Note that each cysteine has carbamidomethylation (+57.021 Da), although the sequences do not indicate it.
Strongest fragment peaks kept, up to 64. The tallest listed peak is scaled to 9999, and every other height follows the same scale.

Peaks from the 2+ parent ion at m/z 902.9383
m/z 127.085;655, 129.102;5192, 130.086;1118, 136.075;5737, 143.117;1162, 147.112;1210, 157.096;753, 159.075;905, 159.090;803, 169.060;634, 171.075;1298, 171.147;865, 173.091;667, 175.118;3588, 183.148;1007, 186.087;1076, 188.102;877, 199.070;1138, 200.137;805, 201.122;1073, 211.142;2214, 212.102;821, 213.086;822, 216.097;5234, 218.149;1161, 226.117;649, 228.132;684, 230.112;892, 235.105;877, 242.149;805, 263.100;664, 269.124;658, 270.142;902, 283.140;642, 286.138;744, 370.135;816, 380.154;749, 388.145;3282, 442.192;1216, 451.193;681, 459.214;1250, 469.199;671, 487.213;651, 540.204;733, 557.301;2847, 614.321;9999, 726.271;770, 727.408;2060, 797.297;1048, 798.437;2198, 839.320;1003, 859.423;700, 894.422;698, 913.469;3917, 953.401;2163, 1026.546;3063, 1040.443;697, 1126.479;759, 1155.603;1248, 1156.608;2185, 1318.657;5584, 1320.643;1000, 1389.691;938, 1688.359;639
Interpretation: NTDGVYEIDALGPNGAAK (99%)
PTMs: none; Chemical formula: C77H121N21O29; Intensity explained: 64%; Backbone bonds with an ion: 12 of 17; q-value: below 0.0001; Source protein: 5'-nucleotidase (PHATRDRAFT_1784, B7FPB3); Location: 278-295; Species: Phaeodactylum tricornutum; Measured neutral mass: 1803.862 Da; Stretches of unproven order: N1-T2, D3-G4, P13-A16
Interpreted peaks: 129.102 y1-H2O+ | 130.086 y1-NH3+ | 136.075 imm(Y) | 147.112 y1+ | 157.096 int. GV | 188.102 a2+ | 199.070 b2-NH3+ | 200.137 y2-H2O+ | 201.122 y2-NH3+ | 212.102 int. PN | 216.097 b2+ | 218.149 y2+ | 242.149 int. ALG | 269.124 int. GPN | 370.135 b4-H2O+ | 388.145 b4+ | 459.214 a5+ | 469.199 b5-H2O+ | 487.213 b5+ | 557.301 y6+ | 614.321 y7+ | 727.408 y8+ | 798.437 y9+ | 894.422 prec-NH3++ | 913.469 y10+ | 1026.546 y11+ | 1155.603 y12+ | 1318.657 y13+

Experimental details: Organism: Phaeodactylum tricornutum. Sample conditions: material: cells. The peptides come from proteins digested with trypsin. Instrument for these spectra: Q Exactive Plus.